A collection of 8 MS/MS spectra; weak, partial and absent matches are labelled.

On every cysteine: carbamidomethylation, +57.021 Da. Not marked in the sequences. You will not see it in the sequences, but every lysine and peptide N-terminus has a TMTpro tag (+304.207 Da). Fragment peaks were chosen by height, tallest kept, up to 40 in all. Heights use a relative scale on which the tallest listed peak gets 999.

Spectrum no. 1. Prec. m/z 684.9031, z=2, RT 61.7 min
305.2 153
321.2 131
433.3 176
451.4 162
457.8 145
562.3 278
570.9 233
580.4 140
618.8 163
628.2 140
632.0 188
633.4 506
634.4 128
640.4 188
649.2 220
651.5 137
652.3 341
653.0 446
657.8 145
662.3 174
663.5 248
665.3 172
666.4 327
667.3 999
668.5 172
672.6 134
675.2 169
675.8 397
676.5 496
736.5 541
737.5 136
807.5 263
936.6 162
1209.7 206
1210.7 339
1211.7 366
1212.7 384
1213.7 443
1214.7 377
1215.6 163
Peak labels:
451.4: y1 +K
736.5: y4 +TPS
807.5: y5 +A
562.3: b3 +EGA
633.4: b4 +A
433.3: y1-18
675.8: precursor-18^2+
634.4: b4 M+1
737.5: y4 M+1
Assignment: EGAATPSK, probability 30%

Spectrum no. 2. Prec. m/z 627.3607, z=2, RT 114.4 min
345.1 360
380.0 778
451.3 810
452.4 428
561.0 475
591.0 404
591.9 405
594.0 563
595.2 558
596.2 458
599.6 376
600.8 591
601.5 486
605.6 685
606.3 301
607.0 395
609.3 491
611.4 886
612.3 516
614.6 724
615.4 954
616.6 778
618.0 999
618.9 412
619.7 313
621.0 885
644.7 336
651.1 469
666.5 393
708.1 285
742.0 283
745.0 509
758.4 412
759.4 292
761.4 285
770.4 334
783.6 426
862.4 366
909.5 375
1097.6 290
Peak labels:
345.1: y3 +GIR
909.5: b6
Assignment: ALFGTDGIR, probability 25%

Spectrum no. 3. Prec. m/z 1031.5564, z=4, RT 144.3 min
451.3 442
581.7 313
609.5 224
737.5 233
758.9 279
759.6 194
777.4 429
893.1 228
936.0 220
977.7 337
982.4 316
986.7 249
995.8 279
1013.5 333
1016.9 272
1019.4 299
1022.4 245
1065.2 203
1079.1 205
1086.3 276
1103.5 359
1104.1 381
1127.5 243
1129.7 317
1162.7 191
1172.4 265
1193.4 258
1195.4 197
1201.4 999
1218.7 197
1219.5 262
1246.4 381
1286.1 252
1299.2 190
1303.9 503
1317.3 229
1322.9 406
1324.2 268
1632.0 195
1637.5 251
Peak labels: no ion series assigned
Assignment: unassigned

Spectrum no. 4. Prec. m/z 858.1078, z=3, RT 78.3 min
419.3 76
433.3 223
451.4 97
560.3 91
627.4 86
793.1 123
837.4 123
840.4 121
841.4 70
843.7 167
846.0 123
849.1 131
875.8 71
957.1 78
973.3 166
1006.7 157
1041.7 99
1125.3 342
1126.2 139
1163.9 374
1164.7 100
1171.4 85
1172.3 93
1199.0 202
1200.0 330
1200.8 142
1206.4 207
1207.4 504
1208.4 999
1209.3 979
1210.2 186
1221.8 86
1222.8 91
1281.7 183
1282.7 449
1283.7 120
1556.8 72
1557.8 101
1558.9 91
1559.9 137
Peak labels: no ion series assigned
Assignment: none found

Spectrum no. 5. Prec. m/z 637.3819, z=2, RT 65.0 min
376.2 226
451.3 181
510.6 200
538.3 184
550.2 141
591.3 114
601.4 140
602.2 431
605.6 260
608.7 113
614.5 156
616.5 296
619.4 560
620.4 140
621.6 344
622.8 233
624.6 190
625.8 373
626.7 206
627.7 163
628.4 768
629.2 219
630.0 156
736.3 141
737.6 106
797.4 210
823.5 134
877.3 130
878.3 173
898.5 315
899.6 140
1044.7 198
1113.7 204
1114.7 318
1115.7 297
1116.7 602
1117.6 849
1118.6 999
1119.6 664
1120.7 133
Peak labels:
451.3: y1 +K
538.3: y2 +S
898.5: y6
376.2: b1 +A
550.2: b3 +SS
736.3: b5 +SV
823.5: b6 +S
619.4: b4-18 or y3-18
628.4: precursor-18^2+
899.6: y6 M+1
Assignment: ASSSVSK, probability 35%

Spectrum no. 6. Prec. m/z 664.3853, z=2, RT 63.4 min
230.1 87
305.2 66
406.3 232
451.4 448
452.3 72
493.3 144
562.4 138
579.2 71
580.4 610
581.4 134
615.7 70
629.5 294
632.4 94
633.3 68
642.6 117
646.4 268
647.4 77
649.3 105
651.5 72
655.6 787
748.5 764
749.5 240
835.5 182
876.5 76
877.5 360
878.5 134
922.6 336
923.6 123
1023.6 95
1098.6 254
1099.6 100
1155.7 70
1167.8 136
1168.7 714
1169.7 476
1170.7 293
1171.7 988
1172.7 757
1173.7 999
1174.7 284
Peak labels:
451.4: y1 +K
651.5: y3 +AE
748.5: y4 +P
835.5: y5 +S
922.6: y6 +S
406.3: b1 +T
493.3: b2 +S
877.5: b6
562.4: b3-18 or y2-18
580.4: y2 or b3
655.6: precursor-18^2+
452.3: y1 M+1
749.5: y4 M+1
878.5: b6 M+1
923.6: y6 M+1
Assignment: TSSPAEK, probability 95%
PTMs: only the fixed ones
Protein: Synaptosomal-associated protein 47 (SNAP47, Q5SQN1)
Protein's organism: Homo sapiens

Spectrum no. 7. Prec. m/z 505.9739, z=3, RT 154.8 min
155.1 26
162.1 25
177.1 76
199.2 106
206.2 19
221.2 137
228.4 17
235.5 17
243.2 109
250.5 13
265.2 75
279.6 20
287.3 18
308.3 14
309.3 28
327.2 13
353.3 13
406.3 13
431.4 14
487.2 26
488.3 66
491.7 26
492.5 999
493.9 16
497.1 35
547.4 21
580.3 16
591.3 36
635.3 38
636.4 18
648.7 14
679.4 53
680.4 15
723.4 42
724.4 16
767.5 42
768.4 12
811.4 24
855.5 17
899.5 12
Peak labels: no ion series assigned
Assignment: none found

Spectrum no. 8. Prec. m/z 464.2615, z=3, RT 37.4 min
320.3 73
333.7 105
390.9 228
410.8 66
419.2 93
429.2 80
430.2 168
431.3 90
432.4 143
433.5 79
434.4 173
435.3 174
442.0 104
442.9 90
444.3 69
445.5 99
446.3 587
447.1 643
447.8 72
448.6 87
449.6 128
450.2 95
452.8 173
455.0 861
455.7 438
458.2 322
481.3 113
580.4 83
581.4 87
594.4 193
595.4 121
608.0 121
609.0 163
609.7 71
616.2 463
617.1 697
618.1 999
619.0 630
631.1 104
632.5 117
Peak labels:
430.2: y4
594.4: b3 +TTS
481.3: b7^2+
609.0: b10^2+ +PSA
Assignment: TTSPGGRPSAR, probability 55%

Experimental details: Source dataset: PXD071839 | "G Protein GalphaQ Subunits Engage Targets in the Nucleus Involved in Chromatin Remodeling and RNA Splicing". The sample analysed here came from Homo sapiens. Proteins were digested with trypsin. Instrument = Orbitrap Fusion; fragmentation = CID. The fragment scans are low resolution (about ±0.5 m/z).